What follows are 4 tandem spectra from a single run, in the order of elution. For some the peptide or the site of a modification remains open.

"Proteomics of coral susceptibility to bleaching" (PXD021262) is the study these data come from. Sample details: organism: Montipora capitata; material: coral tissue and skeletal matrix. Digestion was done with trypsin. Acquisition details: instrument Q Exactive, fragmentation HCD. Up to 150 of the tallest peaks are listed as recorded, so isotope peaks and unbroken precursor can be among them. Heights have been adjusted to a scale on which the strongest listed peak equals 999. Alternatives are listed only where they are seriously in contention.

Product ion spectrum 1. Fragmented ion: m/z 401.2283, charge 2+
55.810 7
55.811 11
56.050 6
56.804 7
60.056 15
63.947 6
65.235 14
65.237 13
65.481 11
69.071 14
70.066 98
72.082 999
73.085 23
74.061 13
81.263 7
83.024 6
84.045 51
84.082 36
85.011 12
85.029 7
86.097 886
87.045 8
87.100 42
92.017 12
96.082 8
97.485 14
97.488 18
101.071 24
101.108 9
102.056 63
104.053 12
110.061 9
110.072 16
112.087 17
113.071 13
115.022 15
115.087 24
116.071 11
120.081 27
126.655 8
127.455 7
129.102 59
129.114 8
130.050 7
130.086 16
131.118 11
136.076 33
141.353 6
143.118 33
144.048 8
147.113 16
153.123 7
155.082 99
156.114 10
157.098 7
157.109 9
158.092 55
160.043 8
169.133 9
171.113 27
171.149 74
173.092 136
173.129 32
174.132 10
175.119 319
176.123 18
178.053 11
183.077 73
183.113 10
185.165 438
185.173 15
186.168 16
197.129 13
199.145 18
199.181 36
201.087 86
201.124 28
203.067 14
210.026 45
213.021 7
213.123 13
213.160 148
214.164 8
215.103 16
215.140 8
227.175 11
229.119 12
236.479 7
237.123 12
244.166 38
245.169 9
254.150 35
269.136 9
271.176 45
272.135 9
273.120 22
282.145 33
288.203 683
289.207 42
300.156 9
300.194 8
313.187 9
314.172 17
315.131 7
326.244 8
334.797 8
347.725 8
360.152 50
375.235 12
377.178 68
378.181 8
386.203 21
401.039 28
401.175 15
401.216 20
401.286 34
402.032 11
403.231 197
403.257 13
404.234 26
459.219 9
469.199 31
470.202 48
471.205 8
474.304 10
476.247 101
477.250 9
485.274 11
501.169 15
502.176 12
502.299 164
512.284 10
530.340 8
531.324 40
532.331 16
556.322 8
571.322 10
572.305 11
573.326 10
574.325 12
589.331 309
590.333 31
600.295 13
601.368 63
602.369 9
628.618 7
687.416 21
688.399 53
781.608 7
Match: EAVVDLR
ID confidence: 0.95
Lower-ranked matches: none in contention
Chemical formula: C34H60N10O12; Mass error: +3.5 ppm
Marked peaks:
- immonium V, 72.08
- immonium V isotope, 73.09
- immonium E-H2O, 84.05
- immonium L/I, 86.10
- immonium L/I isotope, 87.10
- a1, 102.06
- immonium R-NH3, 112.09
- immonium R, 129.11
- internal-AV-CO, 143.12
- y1-H2O, 157.11
- y1-NH3, 158.09
- internal-AV, 171.11
- internal-VV-CO, 171.15
- a2, 173.09
- y1, 175.12
- y1 isotope, 176.12
- b2-H2O, 183.08
- internal-VV, 199.15
- b2, 201.09
- internal-DL-CO, 201.12
- internal-VD, 215.10
- internal-DL, 229.12
- y2-NH3, 271.18
- b3-H2O, 282.15
- y2, 288.20
- y2 isotope, 289.21
- b3, 300.16
- internal-VVD, 314.17
- y3-NH3, 386.20
- y3, 403.23
- y3 isotope, 404.23
- y4-NH3, 485.27
- y4, 502.30
- y5, 601.37
- y5 isotope, 602.37

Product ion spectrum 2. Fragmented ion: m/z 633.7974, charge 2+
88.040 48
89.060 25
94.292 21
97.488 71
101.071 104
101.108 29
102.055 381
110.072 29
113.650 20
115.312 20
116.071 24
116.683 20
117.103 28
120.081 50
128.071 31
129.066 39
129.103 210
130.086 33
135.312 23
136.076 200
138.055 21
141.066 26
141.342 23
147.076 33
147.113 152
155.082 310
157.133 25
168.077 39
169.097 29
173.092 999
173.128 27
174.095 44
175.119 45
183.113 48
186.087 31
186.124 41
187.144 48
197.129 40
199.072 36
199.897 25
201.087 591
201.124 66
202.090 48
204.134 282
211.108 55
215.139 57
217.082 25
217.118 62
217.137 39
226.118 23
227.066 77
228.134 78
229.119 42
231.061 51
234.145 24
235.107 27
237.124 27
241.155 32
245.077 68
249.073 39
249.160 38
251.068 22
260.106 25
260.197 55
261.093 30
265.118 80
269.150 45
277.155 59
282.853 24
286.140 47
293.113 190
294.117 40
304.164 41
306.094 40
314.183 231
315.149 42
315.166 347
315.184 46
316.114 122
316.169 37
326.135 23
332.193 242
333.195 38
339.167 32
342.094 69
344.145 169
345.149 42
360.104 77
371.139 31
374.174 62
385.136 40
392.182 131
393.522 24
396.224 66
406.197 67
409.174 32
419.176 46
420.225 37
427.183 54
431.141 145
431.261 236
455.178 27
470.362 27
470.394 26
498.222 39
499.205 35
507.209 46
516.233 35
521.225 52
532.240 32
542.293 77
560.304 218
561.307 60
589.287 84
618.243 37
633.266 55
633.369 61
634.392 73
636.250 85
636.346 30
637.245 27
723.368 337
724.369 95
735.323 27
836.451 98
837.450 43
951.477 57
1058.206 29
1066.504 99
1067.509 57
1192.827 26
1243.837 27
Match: AEDDLYN(+0.98)VQAK
ID confidence: 0.70
Lower-ranked matches: AEDDLYNVQ(+0.98)AK (prob. 0.25)
Marked peaks under the best match:
- immonium D, 88.04
- immonium Q, 101.07
- immonium K, 101.11
- immonium E, 102.06
- y1-H2O, 129.10
- y1-NH3, 130.09
- immonium Y, 136.08
- y1, 147.11
- a2, 173.09
- a2 isotope, 174.10
- b2, 201.09
- y2-NH3, 201.12
- b2 isotope, 202.09
- b3, 316.11
- internal-EDD-H2O, 342.09
- internal-DDL, 344.15
- internal-DDL isotope, 345.15
- internal-EDD, 360.10
- internal-DLY, 392.18
- b4, 431.14
- internal-DDLY, 507.21
- y5, 560.30
- y5 isotope, 561.31
- y6, 723.37
- y6 isotope, 724.37
- y7, 836.45
- y7 isotope, 837.45
- y8, 951.48
- y9, 1066.50
- y9 isotope, 1067.51

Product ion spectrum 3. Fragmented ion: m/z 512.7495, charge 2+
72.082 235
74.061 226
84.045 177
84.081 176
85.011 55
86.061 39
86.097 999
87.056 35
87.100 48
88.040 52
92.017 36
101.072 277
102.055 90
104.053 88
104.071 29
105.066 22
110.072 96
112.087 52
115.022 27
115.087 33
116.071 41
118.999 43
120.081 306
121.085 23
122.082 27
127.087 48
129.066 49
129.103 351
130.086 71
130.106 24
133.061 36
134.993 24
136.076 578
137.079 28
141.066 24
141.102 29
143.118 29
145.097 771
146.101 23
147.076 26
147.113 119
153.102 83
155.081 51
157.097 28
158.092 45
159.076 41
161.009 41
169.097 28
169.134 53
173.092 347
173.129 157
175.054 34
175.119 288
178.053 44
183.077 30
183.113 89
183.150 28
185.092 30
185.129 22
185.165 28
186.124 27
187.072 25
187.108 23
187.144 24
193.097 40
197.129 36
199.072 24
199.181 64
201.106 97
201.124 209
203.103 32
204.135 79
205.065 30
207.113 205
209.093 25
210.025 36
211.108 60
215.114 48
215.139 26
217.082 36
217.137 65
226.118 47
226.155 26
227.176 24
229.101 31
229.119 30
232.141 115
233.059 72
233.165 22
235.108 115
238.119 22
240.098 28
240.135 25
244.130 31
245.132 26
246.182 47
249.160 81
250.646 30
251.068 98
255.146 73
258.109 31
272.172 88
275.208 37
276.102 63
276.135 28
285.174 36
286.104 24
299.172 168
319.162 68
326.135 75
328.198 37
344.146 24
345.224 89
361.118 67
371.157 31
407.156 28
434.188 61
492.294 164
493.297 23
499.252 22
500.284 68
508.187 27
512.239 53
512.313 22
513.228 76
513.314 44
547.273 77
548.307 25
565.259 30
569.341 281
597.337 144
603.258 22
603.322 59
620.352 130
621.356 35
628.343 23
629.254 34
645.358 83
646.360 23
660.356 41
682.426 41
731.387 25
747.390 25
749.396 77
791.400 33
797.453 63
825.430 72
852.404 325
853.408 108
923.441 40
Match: TACEQFLGR
ID confidence: 0.99
Lower-ranked matches: none in contention
Chemical formula: C43H69N13O14S; Mass error: +3.6 ppm
Marked peaks:
- a1, 74.06
- immonium E-H2O, 84.05
- immonium L/I, 86.10
- immonium L/I isotope, 87.10
- immonium Q, 101.07
- immonium E, 102.06
- immonium R-NH3, 112.09
- immonium F, 120.08
- immonium F isotope, 121.09
- a2, 145.10
- a2 isotope, 146.10
- b2-H2O, 155.08
- y1-NH3, 158.09
- b2, 173.09
- y1, 175.12
- y2-NH3, 215.11
- y2, 232.14
- b3, 276.10
- y3-NH3, 328.20
- y3, 345.22
- internal-CEQ, 361.12
- y4, 492.29
- y4 isotope, 493.30
- internal-CEQF, 508.19
- y5-NH3, 603.32
- y5, 620.35
- y5 isotope, 621.36
- y6-H2O, 731.39
- y6, 749.40
- y7, 852.40
- y7 isotope, 853.41
- y8, 923.44

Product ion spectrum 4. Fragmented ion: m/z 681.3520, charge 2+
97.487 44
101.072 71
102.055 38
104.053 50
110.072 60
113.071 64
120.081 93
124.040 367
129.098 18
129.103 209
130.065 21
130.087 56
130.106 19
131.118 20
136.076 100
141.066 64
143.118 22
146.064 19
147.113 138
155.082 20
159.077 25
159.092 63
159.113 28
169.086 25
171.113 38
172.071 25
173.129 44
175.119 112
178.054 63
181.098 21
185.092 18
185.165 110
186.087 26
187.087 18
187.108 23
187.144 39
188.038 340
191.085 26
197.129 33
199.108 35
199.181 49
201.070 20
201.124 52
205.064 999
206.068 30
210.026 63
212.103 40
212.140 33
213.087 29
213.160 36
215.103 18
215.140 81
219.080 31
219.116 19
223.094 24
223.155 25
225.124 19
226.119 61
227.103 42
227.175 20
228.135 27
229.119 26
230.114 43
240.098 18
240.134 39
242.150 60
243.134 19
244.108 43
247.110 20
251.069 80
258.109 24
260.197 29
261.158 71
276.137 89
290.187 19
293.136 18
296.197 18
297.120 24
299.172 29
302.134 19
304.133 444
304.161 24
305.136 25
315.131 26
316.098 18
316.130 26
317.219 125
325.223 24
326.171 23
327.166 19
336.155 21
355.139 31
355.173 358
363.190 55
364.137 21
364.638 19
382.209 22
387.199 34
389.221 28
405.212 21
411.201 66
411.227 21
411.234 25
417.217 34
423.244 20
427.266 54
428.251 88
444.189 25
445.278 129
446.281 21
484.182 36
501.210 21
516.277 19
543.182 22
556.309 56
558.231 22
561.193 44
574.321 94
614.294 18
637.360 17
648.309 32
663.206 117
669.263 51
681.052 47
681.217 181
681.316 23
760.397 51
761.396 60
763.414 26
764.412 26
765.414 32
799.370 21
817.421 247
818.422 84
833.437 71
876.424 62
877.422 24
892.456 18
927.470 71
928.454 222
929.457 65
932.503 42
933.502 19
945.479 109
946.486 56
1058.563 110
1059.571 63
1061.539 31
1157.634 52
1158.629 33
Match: no reliable match